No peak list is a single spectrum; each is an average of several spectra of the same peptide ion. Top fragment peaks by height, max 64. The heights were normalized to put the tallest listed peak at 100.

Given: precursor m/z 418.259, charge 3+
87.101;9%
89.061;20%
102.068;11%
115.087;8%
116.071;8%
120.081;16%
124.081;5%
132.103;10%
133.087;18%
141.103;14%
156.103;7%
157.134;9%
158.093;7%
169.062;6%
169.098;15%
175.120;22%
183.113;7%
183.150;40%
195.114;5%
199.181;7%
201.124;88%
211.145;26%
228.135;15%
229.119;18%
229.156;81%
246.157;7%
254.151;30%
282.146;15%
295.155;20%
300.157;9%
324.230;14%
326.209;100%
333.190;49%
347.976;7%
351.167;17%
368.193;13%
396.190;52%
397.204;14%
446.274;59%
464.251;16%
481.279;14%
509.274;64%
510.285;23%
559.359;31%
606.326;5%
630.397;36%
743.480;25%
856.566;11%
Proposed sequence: DIAPILALLSAR, probability 99%
PTMs: none
Theoretical neutral mass: 1251.7551 Da
Bonds covered: 10 of 11
Protein's organism: Escherichia coli
Residues the ladder does not order: D1-I2
Annotated peaks:
* 158.093 = y1-NH3
* 175.120 = y1
* 201.124 = a2
* 229.119 = b2
* 246.157 = y2
* 282.146 = b3-H2O
* 300.157 = b3
* 324.230 = internal-PIL
* 333.190 = y3
* 446.274 = y4
* 559.359 = y5
* 630.397 = y6
* 743.480 = y7
* 856.566 = y8

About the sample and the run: The analysed material came from Escherichia coli. Fragmentation: HCD.